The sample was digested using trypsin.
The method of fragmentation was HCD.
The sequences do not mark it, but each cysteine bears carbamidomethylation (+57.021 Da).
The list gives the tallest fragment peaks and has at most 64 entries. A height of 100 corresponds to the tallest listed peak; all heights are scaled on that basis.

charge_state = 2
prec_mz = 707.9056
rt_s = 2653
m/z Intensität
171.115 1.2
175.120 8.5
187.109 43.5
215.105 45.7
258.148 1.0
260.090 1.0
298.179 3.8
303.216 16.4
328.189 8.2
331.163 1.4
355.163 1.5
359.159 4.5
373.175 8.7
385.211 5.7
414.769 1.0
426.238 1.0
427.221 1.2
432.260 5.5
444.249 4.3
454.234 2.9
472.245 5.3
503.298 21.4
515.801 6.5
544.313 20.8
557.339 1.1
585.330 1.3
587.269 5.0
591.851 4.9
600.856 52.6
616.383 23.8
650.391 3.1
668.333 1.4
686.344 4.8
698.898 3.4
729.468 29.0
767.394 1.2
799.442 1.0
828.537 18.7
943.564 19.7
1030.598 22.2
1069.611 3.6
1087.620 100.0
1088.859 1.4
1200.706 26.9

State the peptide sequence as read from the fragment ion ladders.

From precursor m/z 707.9056 and charge 2+, the neutral mass comes to 1413.797 Da.

y series from the C-terminal end, starting value H2O + H+ (19.018):
y1 175.120: +156.102 = R
y2 303.216: +128.096 = K
y3 432.260: +129.044 = E
y4 503.298: +71.038 = A
y5 616.383: +113.085 = L/I
y6 729.468: +113.085 = L/I
y7 828.537: +99.069 = V
y8 943.564: +115.027 = D
y9 1030.598: +87.034 = S
y10 1087.620: +57.022 = G
y11 1200.706: +113.086 = L/I
The whole peptide (MH+) lies 214.10 above the last y ion, matching perhaps D + V (order unknown)

b-ion ladder, read starting at the N-terminus, from a single proton (1.007):
b2 215.105: +214.098 = perhaps D + V (order unknown)
b3 328.189: +113.084 = L/I
b4 385.211: +57.022 = G
b5 472.245: +87.034 = S
b6 587.269: +115.024 = D
b7 686.344: +99.075 = V

From these steps alone: [gap 214.098]LGSDVLLAEKR. Any L could be I.

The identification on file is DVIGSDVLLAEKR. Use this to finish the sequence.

The gap of 214.098 is DV, calculated 214.095.
Whole peptide: calculated 1413.783 Da, measured 1413.797.

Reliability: secure, 99%
Labelled peaks: internal IG at 171.115; y1 at 175.120; a2 at 187.109; b2 at 215.105; internal EK at 258.148; internal GSD at 260.090; y2 at 303.216; b3 at 328.189; internal GSDV at 359.159; internal IGSD at 373.175; b4 at 385.211; y7²⁺ at 414.769; y3 at 432.260; a5 at 444.249; b5-H2O at 454.234; b5 at 472.245; y4 at 503.298; y9²⁺ at 515.801; y10²⁺ at 544.313; b6 at 587.269; y11-H2O²⁺ at 591.851; y11²⁺ at 600.856; y5 at 616.383; y12²⁺ at 650.391; b7-H2O at 668.333; b7 at 686.344; precursor-H2O²⁺ at 698.898; y6 at 729.468; y7 at 828.537; y8 at 943.564; y9 at 1030.598; y10-H2O at 1069.611; y10 at 1087.620; y11 at 1200.706